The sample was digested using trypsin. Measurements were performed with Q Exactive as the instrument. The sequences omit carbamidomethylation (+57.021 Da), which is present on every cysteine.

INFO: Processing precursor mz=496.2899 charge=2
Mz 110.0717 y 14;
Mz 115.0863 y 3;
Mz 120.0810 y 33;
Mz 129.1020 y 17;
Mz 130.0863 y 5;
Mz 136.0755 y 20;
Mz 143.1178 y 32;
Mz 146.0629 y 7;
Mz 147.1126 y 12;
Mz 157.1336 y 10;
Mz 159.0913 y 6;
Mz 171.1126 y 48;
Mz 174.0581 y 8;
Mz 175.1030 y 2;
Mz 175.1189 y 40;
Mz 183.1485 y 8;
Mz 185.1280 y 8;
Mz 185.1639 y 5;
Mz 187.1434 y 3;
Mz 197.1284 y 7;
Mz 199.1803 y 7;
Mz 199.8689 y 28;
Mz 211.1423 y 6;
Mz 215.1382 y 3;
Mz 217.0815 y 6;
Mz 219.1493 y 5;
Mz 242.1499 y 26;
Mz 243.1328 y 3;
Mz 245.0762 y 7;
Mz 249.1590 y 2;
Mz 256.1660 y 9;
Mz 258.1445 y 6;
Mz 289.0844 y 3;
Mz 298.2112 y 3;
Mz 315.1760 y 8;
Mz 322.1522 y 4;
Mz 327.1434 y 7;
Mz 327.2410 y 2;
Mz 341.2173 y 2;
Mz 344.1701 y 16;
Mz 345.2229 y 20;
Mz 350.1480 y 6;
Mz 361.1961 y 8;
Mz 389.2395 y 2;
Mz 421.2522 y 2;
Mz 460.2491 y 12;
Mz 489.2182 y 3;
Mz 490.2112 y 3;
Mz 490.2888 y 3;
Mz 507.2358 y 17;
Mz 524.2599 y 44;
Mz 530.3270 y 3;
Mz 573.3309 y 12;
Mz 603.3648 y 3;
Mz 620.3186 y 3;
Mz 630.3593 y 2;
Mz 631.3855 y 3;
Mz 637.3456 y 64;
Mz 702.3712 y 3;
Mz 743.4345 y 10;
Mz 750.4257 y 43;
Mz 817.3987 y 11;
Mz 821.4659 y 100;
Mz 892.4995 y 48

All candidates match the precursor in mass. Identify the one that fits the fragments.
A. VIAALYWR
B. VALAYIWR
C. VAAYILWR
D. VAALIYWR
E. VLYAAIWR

D, sequence VAALIYWR. A count of matched b and y ions gives 6 for A, 7 for B, 8 for C, 10 for D and 4 for E.

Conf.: 99%
What each peak is:
m/z 136.0755: imm(Y)
m/z 143.1178: a2
m/z 157.1336: int(AL-CO)
m/z 159.0913: imm(W)
m/z 171.1126: b2
m/z 175.1189: y1
m/z 185.1280: int(AL)
m/z 242.1499: b3
m/z 256.1660: int(AAL)
m/z 298.2112: int(ALI)
m/z 322.1522: int(YW-CO)
m/z 344.1701: y2-NH3
m/z 350.1480: int(YW)
m/z 361.1961: y2
m/z 507.2358: y3-NH3
m/z 524.2599: y3
m/z 620.3186: y4-NH3
m/z 631.3855: b6
m/z 637.3456: y4
m/z 750.4257: y5
m/z 821.4659: y6
m/z 892.4995: y7